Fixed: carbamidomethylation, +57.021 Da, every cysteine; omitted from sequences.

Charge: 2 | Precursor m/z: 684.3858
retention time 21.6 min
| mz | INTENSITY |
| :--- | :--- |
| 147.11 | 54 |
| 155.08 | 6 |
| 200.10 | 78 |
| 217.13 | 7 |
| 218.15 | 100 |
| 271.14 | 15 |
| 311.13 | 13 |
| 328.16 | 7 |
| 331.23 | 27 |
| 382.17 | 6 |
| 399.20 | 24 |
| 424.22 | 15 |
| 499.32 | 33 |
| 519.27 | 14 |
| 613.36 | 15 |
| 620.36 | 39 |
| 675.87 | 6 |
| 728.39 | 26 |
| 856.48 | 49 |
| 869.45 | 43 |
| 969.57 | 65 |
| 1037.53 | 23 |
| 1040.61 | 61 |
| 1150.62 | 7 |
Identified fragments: 218.15: y2 | 200.10: b3 | 969.57: y9 | 1040.61: y10 | 147.11: y1 | 856.48: y8 | 869.45: b9 | 620.36: y12²⁺ | 499.32: y5 | 331.23: y3 | 728.39: y7 | 399.20: b5 | 1037.53: b11 | 613.36: y6 | 271.14: int(AAQ) | 519.27: b11²⁺ | 311.13: b4-NH3 | 1150.62: b12 | 328.16: b4 | 382.17: b5-NH3 | 675.87: parent-NH3²⁺
Matches:
1. GAAQALKDNPALAK (prob. 99%)
Modifications: none | Calculated mass: 1366.7569 Da | Precursor error: +0.1 ppm | Explained intensity: 96% | Bonds covered: 11 of 13 | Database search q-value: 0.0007 | Order not fixed by the main ion series: G1-A2, P10-A11

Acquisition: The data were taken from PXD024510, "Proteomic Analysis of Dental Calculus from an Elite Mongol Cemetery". Sample details: organism: Homo sapiens; material: dental calculus (archaeological); extract: SP3 protein extraction, trypsin digest. The peptides result from digestion with trypsin. Recorded on Q Exactive.